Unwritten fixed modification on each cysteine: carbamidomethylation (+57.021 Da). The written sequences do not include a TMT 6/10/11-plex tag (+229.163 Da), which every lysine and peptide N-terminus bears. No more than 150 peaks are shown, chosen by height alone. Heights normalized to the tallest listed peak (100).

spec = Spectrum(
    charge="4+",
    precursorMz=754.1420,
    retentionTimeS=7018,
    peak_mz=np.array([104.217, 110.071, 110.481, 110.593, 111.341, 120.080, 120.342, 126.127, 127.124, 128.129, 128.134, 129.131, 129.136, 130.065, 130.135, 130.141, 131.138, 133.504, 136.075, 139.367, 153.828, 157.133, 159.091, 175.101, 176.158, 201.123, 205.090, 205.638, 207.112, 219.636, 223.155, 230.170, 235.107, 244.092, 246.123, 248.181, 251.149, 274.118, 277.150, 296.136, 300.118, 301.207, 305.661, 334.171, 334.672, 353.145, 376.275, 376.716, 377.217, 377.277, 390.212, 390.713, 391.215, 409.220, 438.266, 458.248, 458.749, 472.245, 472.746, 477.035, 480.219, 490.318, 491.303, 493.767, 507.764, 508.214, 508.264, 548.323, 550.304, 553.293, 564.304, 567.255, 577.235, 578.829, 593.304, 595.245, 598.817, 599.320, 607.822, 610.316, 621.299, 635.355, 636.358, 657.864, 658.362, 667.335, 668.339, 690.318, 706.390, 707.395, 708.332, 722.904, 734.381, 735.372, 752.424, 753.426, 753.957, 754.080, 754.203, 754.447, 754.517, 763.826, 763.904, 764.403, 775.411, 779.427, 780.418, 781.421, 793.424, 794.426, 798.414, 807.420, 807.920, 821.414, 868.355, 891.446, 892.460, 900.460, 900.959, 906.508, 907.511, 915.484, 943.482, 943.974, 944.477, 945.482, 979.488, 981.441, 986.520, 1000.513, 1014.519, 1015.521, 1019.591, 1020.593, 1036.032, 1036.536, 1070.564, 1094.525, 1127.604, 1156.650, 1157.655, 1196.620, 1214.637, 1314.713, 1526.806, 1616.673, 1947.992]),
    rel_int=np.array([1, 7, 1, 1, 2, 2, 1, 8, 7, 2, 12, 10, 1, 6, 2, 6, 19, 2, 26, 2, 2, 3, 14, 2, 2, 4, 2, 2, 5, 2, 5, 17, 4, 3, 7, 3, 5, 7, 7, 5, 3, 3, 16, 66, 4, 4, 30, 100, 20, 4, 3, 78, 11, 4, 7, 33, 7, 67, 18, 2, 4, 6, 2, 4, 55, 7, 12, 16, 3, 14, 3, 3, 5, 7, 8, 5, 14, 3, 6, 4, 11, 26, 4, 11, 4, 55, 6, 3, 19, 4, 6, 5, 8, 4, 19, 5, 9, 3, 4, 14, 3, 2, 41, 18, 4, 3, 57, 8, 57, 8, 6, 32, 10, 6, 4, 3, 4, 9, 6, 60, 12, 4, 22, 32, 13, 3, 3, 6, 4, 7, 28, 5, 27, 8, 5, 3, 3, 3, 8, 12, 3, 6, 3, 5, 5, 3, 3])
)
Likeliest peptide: AHDGGIYAISWSPDGTHLLSASGDK
Est. probability: 0.99
PTMs: only the fixed ones; Share of listed intensity explained: 80%; Backbone bonds with an ion: 22 of 24; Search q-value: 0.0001; Protein's organism: Felis catus; Measured neutral mass: 3012.539 Da; Residues whose order the peaks leave open: P13-D14, G15-T16
Labelled peaks: b6^2 390.713, b7^2 472.245, b5^2 334.171, y7 906.508, b6 780.418, y6 793.424, b5 667.335, b8^2 507.764, y13^2 763.904, y16^2 943.974, y14^2 807.420, y1 376.275, b8 1014.519, y8 1019.591, y4 635.355, Y immonium 136.075, b7 943.482, tag reporter 131.138, y5 706.390, a6 752.424, y13^2+i 764.403, b7^2+i 472.746, cleaved tag 230.170, y3 548.323, b4^2 305.661, W immonium 159.091, b10-H2O^2 598.817, b3 553.293, y16^2+i 944.477, b8^2+i 508.264, y7+i 907.511, y9 1156.650, tag reporter 128.134, y11^2 657.864, PDGTHL internal 621.299, b6^2+i 391.215, tag reporter 129.131, y14^2+i 807.920, y15^2 900.460, b6+i 781.421, b9 1127.604, y8+i 1020.593, y6+i 794.426, tag reporter 126.127, b3^2 277.150, b2 438.266, y17^2 1000.513, y9^2 578.829, SW internal 274.118, tag reporter 127.124, PDGTH internal 508.214, H immonium 110.071, SW-CO internal 246.123, y15^2+i 900.959, tag reporter 130.141, b10^2 607.822, y14-H2O^2 798.414, b5+i 668.339, b10-H2O 1196.620, y11 1314.713, GTH internal 296.136, y13 1526.806, HL internal 251.149, a6+i 753.426, YA-CO internal 207.112, b8+i 1015.521, y18^2 1036.032, HL-CO internal 223.155, YA internal 235.107, b5^2+i 334.672, a8 986.520, GTHL internal 409.220, y5+i 707.395, y4+i 636.358, a7 915.484, y6-H2O 775.411, y1+i 377.277, IS internal 201.123, y11^2+i 658.362, b4 610.316, b12-H2O^2 735.372, y9+i 1157.655, b10 1214.637, b9^2 564.304, b10-H2O^2+i 599.320, b1 301.207, y15-H2O^2 891.446, SPD internal 300.118, y18^2+i 1036.536, b2^2 219.636, y2 491.303, tag reporter 130.135, tag reporter 128.129, tag reporter 129.136

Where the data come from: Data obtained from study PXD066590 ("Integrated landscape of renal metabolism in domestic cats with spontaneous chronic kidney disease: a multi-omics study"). Sample origin: Felis catus. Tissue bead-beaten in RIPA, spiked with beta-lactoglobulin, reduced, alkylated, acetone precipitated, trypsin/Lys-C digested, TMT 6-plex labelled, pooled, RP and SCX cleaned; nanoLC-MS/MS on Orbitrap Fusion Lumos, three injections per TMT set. Conditions of this sample: material: kidney medulla. Proteins were proteolysed with trypsin. Which instrument? Orbitrap Fusion Lumos.